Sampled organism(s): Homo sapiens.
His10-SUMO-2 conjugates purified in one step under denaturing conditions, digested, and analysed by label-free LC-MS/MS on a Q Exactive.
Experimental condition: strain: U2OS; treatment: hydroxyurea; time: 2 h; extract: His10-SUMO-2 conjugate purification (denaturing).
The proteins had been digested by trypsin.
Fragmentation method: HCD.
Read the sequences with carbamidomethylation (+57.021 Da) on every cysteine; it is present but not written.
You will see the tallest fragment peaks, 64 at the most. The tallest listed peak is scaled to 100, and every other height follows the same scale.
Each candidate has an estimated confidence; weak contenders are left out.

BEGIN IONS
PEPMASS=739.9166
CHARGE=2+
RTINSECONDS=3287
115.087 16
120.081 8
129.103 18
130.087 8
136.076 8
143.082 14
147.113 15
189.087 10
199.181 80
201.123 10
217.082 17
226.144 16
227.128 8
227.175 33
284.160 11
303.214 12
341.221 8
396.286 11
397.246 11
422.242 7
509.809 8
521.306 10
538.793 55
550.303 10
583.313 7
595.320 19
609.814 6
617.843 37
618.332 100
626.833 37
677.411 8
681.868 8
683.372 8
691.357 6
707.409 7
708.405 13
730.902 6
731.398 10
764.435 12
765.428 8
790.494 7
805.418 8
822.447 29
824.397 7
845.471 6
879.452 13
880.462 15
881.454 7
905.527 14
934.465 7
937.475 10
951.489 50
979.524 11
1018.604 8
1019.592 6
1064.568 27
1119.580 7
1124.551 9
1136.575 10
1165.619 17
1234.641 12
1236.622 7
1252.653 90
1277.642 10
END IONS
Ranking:
1) LISTLENLYERK (confidence 0.99)
Modified residues: none
Calculated monoisotopic mass: 1477.8140 Da
Explained intensity: 50%
Cleavages seen: 10 of 11
Protein: RecQ-like DNA helicase BLM (BLM, P54132)
Position in protein: 776-787
Neutral mass: 1477.819 Da
Peak labels: {"147.11": "y(1)", "303.21": "y(2)", "595.32": "y(4)", "708.41": "y(5)", "822.45": "y(6)", "951.49": "y(7)", "1064.57": "y(8)", "1165.62": "y(9)", "583.31": "y(9)^2", "1252.65": "y(10)", "626.83": "y(10)^2", "683.37": "y(11)^2", "227.18": "b(2)", "129.10": "y(1)-H2O", "130.09": "y(1)-NH3", "805.42": "y(6)-NH3", "934.47": "y(7)-NH3", "1234.64": "y(10)-H2O", "397.25": "b(4)-H2O", "199.18": "a(2)", "730.90": "precursor-H2O^2", "731.40": "precursor-NH3^2", "189.09": "ST internal", "201.12": "IS internal", "136.08": "imm. Y"}